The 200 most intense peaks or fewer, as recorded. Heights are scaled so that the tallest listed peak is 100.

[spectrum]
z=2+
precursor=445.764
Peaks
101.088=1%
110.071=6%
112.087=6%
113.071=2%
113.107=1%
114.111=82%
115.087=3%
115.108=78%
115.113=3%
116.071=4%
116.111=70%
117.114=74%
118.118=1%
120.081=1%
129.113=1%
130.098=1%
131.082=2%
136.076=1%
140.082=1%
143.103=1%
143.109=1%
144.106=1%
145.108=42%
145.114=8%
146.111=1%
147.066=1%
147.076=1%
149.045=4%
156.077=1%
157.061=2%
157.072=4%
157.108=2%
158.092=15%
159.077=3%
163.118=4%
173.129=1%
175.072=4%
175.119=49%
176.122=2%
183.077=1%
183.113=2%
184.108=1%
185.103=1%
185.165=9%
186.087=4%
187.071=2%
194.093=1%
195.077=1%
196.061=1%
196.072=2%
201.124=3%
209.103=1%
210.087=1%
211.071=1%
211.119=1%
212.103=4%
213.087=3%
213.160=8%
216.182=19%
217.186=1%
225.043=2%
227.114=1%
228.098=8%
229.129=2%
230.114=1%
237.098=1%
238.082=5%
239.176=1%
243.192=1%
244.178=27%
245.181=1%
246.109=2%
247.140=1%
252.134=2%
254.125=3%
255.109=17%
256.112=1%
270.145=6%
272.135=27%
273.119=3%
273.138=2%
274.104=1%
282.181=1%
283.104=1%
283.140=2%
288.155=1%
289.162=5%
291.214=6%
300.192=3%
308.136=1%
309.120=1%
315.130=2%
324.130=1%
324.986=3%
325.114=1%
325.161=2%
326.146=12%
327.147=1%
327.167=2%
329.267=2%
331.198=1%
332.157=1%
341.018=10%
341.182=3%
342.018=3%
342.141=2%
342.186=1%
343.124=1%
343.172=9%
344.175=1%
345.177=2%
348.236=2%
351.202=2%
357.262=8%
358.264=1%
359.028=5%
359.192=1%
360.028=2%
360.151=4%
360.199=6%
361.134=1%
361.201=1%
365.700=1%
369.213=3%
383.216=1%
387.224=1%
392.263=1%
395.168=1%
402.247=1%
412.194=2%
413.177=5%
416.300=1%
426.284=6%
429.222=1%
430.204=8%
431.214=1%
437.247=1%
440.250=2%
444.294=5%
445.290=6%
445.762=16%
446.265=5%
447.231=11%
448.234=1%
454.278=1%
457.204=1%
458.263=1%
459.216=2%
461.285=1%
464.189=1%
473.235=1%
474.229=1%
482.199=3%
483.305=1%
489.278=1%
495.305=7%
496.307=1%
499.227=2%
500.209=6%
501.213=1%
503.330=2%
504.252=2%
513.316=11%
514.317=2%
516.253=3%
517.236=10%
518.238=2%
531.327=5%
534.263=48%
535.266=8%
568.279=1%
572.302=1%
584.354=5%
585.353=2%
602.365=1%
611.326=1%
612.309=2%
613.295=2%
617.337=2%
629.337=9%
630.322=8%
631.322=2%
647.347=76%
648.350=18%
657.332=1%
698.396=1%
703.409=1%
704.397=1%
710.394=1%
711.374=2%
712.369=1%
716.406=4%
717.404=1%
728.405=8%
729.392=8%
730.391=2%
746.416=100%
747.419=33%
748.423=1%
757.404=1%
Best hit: [iTRAQ4plex]-VISSANR
ID confidence: high, 95%
PTMs: an iTRAQ 4-plex tag on the N-terminus | Monoisotopic mass: 889.5103 Da | Bonds covered: 5 of 6 | Observed mass: 889.513 Da | Order not shown by the fragments: none
Marked peaks: 112.087 imm. R-NH3 | 114.111 reporter | 115.108 reporter | 115.113 reporter | 116.111 reporter | 117.114 reporter | 118.118 reporter isotope | 129.113 imm. R | 131.082 int SA-CO | 145.108 intact tag | 146.111 intact tag isotope | 147.076 int SS-CO | 157.061 int SS-H2O | 157.108 y1-H2O | 158.092 y1-NH3 | 159.077 int SA | 173.129 int IS-CO | 175.072 int SS | 175.119 y1 | 176.122 y1 isotope | 183.113 int IS-H2O | 186.087 int AN | 201.124 int IS | 216.182 a1 | 217.186 a1 isotope | 228.098 int SSA-H2O | 244.178 b1 | 245.181 b1 isotope | 246.109 int SSA | 255.109 int SAN-H2O | 256.112 int SAN-H2O isotope | 270.145 int ISS-H2O | 272.135 y2-NH3 | 273.119 int SAN | 273.138 y2-NH3 isotope | 288.155 int ISS | 289.162 y2 | 329.267 a2 | 342.186 y3-H2O | 343.172 y3-NH3 | 344.175 y3-NH3 isotope | 357.262 b2 | 358.264 b2 isotope | 359.192 int ISSA | 360.151 int SSAN | 360.199 y3 | 361.201 y3 isotope | 416.300 a3 | 426.284 b3-H2O | 429.222 y4-H2O | 430.204 y4-NH3 | 437.247 precursor-NH3++ | 445.762 precursor++ | 446.265 precursor++ isotope | 503.330 a4 | 513.316 b4-H2O | 514.317 b4-H2O isotope | 516.253 y5-H2O | 517.236 y5-NH3 | 518.238 y5-NH3 isotope | 531.327 b4 | 534.263 y5 | 535.266 y5 isotope | 584.354 b5-H2O | 585.353 b5-H2O isotope | 602.365 b5 | 629.337 y6-H2O | 630.322 y6-NH3 | 631.322 y6-NH3 isotope | 647.347 y6 | 648.350 y6 isotope | 698.396 b6-H2O | 716.406 b6 | 717.404 b6 isotope

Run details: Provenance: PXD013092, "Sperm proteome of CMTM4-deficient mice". Species: Mus musculus. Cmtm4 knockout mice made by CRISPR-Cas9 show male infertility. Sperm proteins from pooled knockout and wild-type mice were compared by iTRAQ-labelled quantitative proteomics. The sample: material: sperm; itraq mix: Cmtm4 knockout and wild type. Digestion: trypsin. The mass spectrometer used for acquisition was Q Exactive.